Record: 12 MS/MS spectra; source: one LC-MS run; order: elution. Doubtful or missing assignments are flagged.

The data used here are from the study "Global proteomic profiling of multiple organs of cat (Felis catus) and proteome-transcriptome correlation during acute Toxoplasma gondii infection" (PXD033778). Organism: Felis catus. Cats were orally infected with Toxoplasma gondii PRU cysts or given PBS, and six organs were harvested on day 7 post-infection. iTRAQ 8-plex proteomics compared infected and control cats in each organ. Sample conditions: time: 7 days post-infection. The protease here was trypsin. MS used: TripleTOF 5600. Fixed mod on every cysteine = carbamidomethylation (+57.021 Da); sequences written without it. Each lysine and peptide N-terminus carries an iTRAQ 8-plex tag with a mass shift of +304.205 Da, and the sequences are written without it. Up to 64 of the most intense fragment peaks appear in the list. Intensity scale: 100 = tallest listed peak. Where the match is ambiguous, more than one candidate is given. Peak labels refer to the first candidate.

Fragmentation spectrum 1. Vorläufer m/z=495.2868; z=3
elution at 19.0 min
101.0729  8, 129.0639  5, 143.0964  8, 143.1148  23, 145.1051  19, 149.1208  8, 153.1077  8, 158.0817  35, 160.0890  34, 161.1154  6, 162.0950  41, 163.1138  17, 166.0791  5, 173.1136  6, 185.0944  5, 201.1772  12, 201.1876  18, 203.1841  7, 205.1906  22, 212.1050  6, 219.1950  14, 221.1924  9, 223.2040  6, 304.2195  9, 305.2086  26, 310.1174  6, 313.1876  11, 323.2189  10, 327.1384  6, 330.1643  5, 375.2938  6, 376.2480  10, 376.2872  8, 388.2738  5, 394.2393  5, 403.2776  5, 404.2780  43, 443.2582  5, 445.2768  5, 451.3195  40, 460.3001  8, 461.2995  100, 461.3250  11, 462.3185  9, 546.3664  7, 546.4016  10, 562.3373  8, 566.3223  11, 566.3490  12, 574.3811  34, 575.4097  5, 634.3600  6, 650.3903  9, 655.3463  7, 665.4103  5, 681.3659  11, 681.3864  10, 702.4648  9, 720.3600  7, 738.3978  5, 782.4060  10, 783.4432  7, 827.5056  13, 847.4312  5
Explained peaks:
305.2086 intact tag
376.2872 a1
404.2780 b1
451.3195 y1
461.2995 b2
566.3490 y2
574.3811 b3
681.3659 y3
782.4060 y4
Sequence: VGIQTDDK
Match confidence: 95%
Bond coverage: 7 of 7; Measured neutral mass: 1482.839 Da

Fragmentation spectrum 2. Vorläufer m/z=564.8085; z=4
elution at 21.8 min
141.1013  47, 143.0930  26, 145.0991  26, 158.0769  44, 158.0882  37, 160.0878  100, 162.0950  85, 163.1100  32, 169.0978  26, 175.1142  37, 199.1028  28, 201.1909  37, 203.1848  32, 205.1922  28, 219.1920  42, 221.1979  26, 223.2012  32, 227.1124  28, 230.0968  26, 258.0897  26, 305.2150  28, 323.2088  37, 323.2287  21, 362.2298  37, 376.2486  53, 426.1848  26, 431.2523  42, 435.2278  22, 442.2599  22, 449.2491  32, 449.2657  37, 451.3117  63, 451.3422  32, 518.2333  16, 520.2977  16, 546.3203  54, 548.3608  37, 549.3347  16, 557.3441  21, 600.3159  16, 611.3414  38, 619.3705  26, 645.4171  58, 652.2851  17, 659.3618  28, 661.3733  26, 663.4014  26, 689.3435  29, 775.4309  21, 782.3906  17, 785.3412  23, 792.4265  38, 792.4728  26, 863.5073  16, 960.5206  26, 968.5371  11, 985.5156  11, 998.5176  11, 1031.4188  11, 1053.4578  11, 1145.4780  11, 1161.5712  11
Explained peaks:
323.2088 y3++
376.2486 b1
451.3117 y1
546.3203 b3-H2O
548.3608 y2
600.3159 y8++
645.4171 y3
663.4014 b4
792.4265 b5
960.5206 b7
Sequence: ASTVEPAPEPCPAPPK
Match confidence: 95%
Bond coverage: 8 of 15; Measured neutral mass: 2255.205 Da

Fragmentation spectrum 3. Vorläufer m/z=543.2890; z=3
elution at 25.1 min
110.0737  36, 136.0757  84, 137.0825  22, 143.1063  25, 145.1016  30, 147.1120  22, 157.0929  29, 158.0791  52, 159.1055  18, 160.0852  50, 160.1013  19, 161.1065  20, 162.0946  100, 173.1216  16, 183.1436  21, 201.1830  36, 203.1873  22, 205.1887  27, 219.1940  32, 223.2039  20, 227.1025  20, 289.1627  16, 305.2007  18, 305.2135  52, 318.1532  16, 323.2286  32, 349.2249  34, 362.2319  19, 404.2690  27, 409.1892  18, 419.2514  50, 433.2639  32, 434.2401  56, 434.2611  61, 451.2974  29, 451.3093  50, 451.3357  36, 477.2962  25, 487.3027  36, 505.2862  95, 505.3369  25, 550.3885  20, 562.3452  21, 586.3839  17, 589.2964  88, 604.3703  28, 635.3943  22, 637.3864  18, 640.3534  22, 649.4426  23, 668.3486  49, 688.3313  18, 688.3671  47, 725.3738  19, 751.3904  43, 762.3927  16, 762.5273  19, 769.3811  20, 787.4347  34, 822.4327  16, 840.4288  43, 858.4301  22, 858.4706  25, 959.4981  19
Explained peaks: no assignments
Sequence: no confident match
Measured neutral mass: 1626.845 Da

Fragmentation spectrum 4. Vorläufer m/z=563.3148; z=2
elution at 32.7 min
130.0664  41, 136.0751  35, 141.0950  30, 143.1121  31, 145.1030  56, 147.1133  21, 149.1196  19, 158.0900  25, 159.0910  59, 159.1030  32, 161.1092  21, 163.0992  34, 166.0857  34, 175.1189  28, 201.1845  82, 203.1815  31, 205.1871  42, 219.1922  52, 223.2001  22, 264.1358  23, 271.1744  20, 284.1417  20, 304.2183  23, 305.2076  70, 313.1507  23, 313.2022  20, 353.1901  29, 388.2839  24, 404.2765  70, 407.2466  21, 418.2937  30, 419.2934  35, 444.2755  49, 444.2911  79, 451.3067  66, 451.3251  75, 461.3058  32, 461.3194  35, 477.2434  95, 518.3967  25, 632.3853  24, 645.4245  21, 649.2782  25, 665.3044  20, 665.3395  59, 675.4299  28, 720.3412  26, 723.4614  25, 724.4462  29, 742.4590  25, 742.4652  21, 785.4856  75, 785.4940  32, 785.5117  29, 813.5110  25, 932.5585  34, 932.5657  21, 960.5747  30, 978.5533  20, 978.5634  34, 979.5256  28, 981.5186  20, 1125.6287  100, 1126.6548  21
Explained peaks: no assignments
Sequence: unidentified
Measured neutral mass: 1124.615 Da

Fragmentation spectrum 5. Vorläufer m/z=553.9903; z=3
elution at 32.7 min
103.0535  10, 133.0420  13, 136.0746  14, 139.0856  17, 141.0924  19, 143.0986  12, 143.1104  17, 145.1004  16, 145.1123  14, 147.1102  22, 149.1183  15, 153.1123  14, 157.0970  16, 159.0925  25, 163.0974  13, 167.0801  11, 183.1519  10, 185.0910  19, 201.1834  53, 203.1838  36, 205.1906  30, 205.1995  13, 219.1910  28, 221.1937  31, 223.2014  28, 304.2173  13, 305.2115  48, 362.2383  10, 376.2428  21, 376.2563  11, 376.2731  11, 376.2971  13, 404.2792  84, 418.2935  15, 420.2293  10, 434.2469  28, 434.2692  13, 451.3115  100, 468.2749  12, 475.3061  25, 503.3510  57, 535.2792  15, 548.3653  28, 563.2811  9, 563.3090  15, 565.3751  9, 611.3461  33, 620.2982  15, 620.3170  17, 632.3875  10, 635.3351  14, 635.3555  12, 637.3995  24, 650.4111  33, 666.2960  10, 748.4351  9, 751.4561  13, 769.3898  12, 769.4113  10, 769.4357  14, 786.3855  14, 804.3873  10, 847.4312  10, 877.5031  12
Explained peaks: no assignments
Sequence: no peptide assigned
Measured neutral mass: 1658.949 Da

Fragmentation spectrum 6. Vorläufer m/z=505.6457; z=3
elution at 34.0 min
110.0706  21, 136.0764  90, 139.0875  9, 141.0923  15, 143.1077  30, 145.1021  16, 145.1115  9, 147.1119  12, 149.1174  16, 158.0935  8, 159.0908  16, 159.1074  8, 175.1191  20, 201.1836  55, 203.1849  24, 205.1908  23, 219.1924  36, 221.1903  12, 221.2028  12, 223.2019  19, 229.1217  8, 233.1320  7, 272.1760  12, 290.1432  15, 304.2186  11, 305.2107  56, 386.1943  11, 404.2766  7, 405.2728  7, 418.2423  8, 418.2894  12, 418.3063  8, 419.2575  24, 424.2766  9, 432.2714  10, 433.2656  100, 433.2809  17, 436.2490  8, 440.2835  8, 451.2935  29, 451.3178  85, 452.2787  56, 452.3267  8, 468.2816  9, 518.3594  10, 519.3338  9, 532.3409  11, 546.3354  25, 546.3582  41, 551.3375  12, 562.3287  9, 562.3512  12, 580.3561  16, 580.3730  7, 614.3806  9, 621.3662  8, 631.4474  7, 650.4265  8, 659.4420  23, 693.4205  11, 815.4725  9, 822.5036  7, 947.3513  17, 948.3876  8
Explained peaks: no assignments
Sequence: none found
Measured neutral mass: 1513.915 Da

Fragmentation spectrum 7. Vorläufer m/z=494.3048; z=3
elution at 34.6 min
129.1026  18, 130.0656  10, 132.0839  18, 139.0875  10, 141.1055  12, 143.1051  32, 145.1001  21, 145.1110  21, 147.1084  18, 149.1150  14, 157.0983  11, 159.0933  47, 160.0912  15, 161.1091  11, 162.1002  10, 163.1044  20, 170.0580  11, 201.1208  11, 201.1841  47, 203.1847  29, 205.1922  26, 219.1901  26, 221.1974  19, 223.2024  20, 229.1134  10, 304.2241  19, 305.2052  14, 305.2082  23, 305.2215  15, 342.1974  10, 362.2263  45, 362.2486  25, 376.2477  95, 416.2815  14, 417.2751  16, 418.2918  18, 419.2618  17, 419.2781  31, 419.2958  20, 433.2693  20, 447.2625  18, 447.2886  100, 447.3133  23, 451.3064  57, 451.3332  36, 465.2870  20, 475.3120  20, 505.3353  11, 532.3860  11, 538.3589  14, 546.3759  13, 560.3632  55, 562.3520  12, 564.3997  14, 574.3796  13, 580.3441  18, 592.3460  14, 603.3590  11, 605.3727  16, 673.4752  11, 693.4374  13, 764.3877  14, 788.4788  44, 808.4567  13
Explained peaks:
305.2082 intact tag
342.1974 internal ILD
376.2477 b1
419.2958 a2
447.2886 b2
451.3064 y1
532.3860 a3
560.3632 b3
562.3520 y2-H2O
693.4374 y3
788.4788 b5
808.4567 y4
Sequence: AAILDLEK
Match confidence: 70%
Measured neutral mass: 1479.893 Da

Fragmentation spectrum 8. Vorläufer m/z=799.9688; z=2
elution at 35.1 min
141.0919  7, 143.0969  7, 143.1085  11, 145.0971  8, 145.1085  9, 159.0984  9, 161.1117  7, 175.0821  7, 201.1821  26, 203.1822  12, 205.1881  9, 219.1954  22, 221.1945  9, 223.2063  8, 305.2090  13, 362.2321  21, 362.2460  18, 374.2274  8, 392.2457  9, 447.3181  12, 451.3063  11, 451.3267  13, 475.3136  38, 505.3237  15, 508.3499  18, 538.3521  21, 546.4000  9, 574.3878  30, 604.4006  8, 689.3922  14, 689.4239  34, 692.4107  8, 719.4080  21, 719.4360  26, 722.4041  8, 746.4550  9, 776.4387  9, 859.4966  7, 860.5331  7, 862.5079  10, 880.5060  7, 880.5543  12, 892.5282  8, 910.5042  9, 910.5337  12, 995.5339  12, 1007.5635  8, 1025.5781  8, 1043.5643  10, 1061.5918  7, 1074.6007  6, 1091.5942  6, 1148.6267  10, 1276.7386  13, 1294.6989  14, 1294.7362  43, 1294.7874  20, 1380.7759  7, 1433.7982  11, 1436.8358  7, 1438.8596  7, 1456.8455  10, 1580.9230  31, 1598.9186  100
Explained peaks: no assignments
Sequence: unidentified
Measured neutral mass: 1597.923 Da

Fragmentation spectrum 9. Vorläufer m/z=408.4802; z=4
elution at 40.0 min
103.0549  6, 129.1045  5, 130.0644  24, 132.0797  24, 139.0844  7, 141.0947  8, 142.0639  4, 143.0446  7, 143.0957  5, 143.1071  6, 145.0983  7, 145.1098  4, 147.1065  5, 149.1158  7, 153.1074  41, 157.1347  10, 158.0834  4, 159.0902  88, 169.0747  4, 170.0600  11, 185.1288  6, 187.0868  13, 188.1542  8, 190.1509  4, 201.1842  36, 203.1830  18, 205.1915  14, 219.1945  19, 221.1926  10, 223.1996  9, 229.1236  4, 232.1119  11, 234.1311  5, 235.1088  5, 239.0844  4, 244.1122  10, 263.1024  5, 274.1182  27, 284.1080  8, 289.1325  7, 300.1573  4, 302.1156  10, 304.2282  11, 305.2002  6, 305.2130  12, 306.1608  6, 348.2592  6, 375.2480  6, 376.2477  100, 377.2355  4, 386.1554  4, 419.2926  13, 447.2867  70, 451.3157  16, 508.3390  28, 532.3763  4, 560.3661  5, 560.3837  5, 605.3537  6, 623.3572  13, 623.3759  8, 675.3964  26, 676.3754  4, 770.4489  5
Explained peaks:
157.1347 internal AI-CO
159.0902 imm(W)
185.1288 internal AI
235.1088 internal FD-CO
263.1024 internal FD
274.1182 internal DW-CO
300.1573 internal AID
302.1156 internal DW
305.2130 intact tag
348.2592 a1
376.2477 b1
419.2926 a2
447.2867 b2
451.3157 y1
508.3390 y2
532.3763 a3
560.3661 b3
605.3537 y3-H2O
623.3759 y3
675.3964 b4
770.4489 y4
Sequence: AAIDWFDGK
Match confidence: 95%
Bond coverage: 8 of 8; Measured neutral mass: 1629.892 Da

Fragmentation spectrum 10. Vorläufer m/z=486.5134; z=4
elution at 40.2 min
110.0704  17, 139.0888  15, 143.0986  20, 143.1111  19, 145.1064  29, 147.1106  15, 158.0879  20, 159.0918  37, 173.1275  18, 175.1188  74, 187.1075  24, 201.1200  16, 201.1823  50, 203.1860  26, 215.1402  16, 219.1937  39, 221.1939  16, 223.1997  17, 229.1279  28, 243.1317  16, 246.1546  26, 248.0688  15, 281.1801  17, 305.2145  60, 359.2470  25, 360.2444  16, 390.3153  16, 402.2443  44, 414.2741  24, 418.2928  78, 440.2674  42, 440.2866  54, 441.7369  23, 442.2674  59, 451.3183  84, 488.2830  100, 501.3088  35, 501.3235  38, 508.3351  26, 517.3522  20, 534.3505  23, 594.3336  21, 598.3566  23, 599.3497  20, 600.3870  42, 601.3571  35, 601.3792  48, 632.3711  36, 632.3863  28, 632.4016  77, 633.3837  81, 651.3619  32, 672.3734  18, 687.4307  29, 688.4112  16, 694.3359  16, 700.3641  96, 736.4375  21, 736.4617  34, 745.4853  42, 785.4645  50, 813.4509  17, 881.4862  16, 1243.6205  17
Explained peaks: no assignments
Sequence: unassigned
Measured neutral mass: 1942.024 Da

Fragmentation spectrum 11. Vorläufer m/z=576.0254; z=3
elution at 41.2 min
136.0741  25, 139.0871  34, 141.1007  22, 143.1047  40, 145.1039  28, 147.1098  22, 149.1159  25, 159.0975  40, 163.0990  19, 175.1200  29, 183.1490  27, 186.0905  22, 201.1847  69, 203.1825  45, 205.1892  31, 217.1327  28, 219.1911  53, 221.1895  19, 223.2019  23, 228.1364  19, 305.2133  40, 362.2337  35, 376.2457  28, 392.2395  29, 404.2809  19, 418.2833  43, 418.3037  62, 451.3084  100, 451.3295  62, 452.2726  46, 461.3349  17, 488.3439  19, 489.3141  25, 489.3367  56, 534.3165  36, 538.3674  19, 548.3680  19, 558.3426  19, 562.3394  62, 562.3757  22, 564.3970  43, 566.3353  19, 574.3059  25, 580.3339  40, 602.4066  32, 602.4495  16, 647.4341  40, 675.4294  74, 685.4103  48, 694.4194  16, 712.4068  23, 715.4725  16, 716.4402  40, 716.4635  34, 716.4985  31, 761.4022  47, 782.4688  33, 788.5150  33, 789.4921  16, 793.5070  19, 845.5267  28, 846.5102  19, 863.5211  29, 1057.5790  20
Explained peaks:
392.2395 b1
451.3084 y1
562.3394 b3
647.4341 a4
675.4294 b4
685.4103 y3
782.4688 y4
788.5150 b5
845.5267 b6
863.5211 y5-H2O
Sequence: SIGIIGVPFSK
Match confidence: 90%
Bond coverage: 8 of 10; Measured neutral mass: 1725.054 Da

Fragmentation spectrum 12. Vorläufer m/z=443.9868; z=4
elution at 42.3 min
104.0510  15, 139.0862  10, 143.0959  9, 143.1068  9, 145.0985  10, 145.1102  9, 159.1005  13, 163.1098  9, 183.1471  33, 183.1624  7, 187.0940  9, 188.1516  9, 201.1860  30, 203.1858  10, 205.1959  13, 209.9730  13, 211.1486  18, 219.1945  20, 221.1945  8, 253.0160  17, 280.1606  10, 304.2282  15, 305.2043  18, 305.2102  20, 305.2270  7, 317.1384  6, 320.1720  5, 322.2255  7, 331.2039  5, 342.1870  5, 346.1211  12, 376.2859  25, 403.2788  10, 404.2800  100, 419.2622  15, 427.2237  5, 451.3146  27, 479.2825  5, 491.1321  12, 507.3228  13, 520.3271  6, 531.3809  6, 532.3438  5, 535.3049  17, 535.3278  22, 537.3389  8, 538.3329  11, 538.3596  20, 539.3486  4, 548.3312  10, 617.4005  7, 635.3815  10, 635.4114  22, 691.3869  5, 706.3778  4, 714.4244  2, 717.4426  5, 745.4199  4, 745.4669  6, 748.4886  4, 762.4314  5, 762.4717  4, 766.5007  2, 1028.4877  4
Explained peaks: no assignments
Sequence: unidentified
Measured neutral mass: 1771.918 Da